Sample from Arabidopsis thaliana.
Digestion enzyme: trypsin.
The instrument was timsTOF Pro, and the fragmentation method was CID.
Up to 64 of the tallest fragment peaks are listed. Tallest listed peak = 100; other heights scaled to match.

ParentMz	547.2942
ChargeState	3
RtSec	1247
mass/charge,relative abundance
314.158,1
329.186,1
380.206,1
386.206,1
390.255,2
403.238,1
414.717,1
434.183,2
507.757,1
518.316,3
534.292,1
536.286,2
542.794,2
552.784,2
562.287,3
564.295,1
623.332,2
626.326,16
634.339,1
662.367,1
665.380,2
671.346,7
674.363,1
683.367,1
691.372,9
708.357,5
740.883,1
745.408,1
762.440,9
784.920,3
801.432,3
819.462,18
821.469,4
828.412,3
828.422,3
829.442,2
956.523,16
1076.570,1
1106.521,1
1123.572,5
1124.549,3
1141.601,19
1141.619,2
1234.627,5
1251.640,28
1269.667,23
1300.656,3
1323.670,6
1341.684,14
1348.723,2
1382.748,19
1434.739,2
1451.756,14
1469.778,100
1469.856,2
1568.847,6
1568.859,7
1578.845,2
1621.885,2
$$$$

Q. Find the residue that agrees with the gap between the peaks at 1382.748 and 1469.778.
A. The gap is 87.030, which matches serine (S), residue mass 87.032.

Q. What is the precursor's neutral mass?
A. 1638.861 Da, calculated as (m/z − 1.00728) × 3.

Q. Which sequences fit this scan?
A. AVSLQGQHGPFQSRK 99%

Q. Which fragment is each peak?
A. SLQ internal = 329.186; SLQG internal = 386.206; y3 = 390.255; y4 = 518.316; y9++ = 542.794; b11-H2O++ = 552.784; y10-H2O++ = 562.287; y11-H2O++ = 626.326; y5 = 665.380; y12-NH3++ = 683.367; y6-NH3 = 745.408; y6 = 762.440; y14++ = 784.920; y7-H2O = 801.432; y7 = 819.462; y8 = 956.523; y10-H2O = 1123.572; y10-NH3 = 1124.549; y10 = 1141.601; y11-H2O = 1251.640; y11 = 1269.667; y12 = 1382.748; y13-H2O = 1451.756; y13 = 1469.778; y14 = 1568.847

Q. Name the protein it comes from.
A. 2S seed storage protein 2 (AT2S2, P15458), residues 124 to 138; it is shared, with other genes numbering 2.

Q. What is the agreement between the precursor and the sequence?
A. The calculated m/z comes out at 547.2936, for an error of +1.1 ppm.

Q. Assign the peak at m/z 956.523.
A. m/z 956.523 is identified as y8, representing the last 8 residues (HGPFQSRK), charge 1+.

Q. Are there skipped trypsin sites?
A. It contains 1, located after R14.